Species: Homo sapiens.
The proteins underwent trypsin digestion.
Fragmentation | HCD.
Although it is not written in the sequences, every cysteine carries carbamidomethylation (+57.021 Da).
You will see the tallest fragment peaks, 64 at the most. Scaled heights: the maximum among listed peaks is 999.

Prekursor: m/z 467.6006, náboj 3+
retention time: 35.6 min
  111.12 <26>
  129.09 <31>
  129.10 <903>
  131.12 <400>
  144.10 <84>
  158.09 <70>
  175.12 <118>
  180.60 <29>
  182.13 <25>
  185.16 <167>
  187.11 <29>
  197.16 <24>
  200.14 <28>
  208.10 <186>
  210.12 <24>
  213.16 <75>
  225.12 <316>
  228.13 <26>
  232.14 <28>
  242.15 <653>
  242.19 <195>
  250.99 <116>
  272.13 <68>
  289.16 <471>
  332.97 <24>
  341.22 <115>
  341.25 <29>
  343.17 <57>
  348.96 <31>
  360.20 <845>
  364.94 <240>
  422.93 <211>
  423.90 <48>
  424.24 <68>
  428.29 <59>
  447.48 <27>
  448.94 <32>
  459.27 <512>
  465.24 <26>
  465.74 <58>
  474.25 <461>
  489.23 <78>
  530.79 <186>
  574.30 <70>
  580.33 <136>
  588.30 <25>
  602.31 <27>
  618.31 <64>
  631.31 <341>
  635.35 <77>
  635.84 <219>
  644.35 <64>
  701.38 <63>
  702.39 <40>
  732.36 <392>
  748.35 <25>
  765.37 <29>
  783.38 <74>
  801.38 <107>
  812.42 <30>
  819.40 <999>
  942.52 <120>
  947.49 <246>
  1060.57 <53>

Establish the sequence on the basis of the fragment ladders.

The uncharged mass of the precursor at m/z 467.6006 (3+) is 1399.780 Da.

The y ladder begins at 19.018 (water plus a proton) and is read from the C-terminus:
y1 175.12: +156.10 = R
y2 232.14: +57.02 = G
y3 289.16: +57.02 = G
y4 360.20: +71.04 = A
y5 459.27: +99.07 = V
y6 574.30: +115.03 = D
y7 631.31: +57.01 = G
y8 732.36: +101.05 = T
y9 819.40: +87.04 = S
y10 947.49: +128.09 = K
y11 1060.57: +113.08 = L/I
Remaining mass between the last y ion and MH+: 340.22 = a stretch that the mass alone does not identify

The b ladder begins at 1.007 (a proton) and is read from the N-terminus:
b2 242.15: +241.14 = a gap (could be L/I + Q, in either order)
b3 341.22: +99.07 = V
b? 942.52: +601.30 = a stretch that the mass alone does not identify

So far the sequence reads [241.14]VLKSTGDVAGGR, with masses in place of the unread parts. Leu and Ile weigh the same, so both are written L.

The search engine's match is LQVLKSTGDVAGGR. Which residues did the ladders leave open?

241.14 Da is LQ, whose residues add up to 241.143.
Calculated mass 1399.778 Da; observed 1399.780 Da.

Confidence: firm, 99%
Explained peaks: 158.09: y1-NH3, 175.12: y1, 180.60: y4++, 185.16: int(VL-CO), 200.14: int(QV-CO), 213.16: int(VL), 225.12: b2-NH3, 228.13: int(QV), 232.14: y2, 242.15: b2, 242.19: int(LK), 272.13: y3-NH3, 289.16: y3, 341.22: b3, 341.25: int(VLK), 343.17: y4-NH3, 360.20: y4, 428.29: int(VLKS), 459.27: y5, 465.24: y10-H2O++, 465.74: y10-NH3++, 474.25: y10++, 530.79: y11++, 574.30: y6, 580.33: y12++, 631.31: y7, 635.35: y13-H2O++, 635.84: y13-NH3++, 644.35: y13++, 732.36: y8, 801.38: y9-H2O, 819.40: y9, 942.52: b9, 947.49: y10, 1060.57: y11